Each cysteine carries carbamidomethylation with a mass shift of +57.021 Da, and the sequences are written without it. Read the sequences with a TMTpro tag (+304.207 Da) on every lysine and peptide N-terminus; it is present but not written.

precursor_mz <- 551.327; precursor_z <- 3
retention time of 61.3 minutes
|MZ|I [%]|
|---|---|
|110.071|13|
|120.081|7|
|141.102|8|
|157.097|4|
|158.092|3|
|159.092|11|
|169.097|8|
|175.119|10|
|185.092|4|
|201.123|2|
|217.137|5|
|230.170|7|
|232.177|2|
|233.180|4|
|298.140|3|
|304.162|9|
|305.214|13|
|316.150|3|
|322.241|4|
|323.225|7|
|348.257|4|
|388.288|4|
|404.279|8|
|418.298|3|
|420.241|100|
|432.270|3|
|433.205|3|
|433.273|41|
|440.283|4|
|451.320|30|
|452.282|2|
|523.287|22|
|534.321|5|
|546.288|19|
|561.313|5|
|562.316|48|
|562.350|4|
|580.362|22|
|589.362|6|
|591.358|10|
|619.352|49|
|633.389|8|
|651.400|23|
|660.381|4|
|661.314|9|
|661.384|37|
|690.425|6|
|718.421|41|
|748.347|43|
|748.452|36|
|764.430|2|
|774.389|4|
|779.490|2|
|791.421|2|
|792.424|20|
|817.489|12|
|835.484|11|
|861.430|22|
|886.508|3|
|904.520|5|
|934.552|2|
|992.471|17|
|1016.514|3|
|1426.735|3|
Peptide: QWVVSPAEK
Reliability: 99%
Alternatives: none
Calculated monoisotopic mass: 1650.9590 Da
Explained intensity: 39%
Backbone bonds with an ion: 8 of 8
Protein: Epidermal growth factor receptor pathway substrate 15 (Eps15, A0A8I5YC99)
Residues: 253-261
Measured neutral mass: 1650.959 Da
Order taken from the database: none
Fragment assignments: 619.352 b2 | 718.421 b3 | 433.273 b1 | 748.452 y4 | 451.320 y1 | 651.400 y3 | 580.362 y2 | 305.214 cleaved tag | 817.489 b4 | 835.484 y5 | 159.092 imm W | 591.358 a2 | 633.389 y3-H2O | 690.425 a3 | 904.520 b5 | 562.350 y2-H2O | 298.140 internal-PAE | 886.508 b5-H2O | 934.552 y6

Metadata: In terms of species, the sample is from Rattus norvegicus. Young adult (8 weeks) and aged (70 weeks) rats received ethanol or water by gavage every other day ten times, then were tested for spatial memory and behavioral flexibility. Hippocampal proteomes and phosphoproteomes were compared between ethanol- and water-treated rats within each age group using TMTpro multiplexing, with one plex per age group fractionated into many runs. Conditions of this sample: material: hippocampus; time: aged (70 weeks old at start); tmt mix: ethanol gavage and water gavage rats; fraction: 10. The proteins had been digested by trypsin. Spectra were acquired on Q Exactive HF.